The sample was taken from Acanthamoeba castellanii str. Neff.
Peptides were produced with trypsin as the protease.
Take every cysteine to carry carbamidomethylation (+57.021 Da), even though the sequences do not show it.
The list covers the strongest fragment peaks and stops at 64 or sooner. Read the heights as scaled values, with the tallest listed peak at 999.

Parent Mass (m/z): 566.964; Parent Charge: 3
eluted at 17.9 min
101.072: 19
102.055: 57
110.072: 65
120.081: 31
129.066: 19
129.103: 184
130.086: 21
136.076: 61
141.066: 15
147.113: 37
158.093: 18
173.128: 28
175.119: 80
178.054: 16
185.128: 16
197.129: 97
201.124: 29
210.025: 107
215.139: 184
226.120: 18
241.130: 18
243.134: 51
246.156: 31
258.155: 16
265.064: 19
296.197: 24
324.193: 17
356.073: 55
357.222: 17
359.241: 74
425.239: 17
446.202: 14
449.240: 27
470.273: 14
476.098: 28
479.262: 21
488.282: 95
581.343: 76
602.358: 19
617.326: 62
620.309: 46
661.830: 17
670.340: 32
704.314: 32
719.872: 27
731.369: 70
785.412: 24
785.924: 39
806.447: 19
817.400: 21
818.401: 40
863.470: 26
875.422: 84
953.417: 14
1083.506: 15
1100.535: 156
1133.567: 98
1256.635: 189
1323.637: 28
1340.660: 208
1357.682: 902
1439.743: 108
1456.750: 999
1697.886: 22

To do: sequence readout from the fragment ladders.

The neutral mass of the precursor (m/z 566.964, 3+) is 1697.870 Da.

y series, read from the C-terminus, beginning at water plus a proton (19.018):
y1 175.119: +156.101 = R
y2 246.156: +71.037 = A
y3 359.241: +113.085 = L/I
y4 488.282: +129.041 = E
y5 617.326: +129.044 = E
y6 731.369: +114.043 = N
y7 818.401: +87.032 = S
y8 875.422: +57.021 = G
y10 1100.535: +225.113 = perhaps P + Q (order unknown)
y11 1256.635: +156.100 = R
y12 1357.682: +101.047 = T
y13 1456.750: +99.068 = V
MH+ - last y ion: 242.13 = perhaps E + L/I, or K + N (order unknown)

Combined: [242.13 Da]VTR[225.113 Da]GSNEELAR. These steps give only the mass of each gap. Mass does not tell L from I, so L stands for either.

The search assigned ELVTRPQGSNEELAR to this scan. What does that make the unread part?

EL accounts for the 242.13 gap (calc. 242.127).
PQ accounts for the 225.113 gap (calc. 225.111).
Its calculated mass is 1697.870 Da, and the precursor gives 1697.870.

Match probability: 99%
Assignments:
1456.750	y(13)+
1357.682	y(12)+
1256.635	y(11)+
215.139	a(2)+
1100.535	y(10)+
488.282	y(4)+
875.422	y(8)+
175.119	y(1)+
581.343	b(5)-H2O+
359.241	y(3)+
731.369	y(6)+
617.326	y(5)+
102.055	a(1)+
243.134	b(2)+
620.309	y(11)-NH3++
818.401	y(7)+
670.340	y(12)-H2O++
246.156	y(2)+
201.124	int VT
173.128	int VT-CO
719.872	y(13)-H2O++
863.470	b(8)-H2O+
806.447	b(7)-H2O+
101.072	imm(Q)
158.093	y(1)-NH3+
226.120	int PQ
324.193	b(3)-H2O+
357.222	int VTR
425.239	b(4)-H2O+
258.155	int TR
185.128	int LA
1083.506	y(10)-NH3+
470.273	y(4)-H2O+